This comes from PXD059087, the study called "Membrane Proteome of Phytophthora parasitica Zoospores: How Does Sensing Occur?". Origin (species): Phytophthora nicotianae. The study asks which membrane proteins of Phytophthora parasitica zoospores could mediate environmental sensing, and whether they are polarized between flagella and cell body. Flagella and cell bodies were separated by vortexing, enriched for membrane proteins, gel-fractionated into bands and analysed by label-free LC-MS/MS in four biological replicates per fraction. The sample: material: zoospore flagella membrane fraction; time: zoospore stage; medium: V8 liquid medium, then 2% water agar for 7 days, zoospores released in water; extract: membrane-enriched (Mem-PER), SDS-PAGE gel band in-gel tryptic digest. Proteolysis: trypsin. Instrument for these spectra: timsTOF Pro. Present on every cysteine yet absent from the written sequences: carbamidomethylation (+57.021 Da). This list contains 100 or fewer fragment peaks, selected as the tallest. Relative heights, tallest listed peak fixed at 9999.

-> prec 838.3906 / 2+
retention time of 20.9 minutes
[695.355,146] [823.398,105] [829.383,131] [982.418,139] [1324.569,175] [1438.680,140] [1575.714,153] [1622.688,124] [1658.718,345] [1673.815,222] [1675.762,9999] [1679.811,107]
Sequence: THLENVEADFEDTR, 60%
Matched peaks: 1675.762 [parent]; 1324.569 [y11]; 982.418 [y8]; 829.383 [parent-H2O 2+]; 823.398 [b7]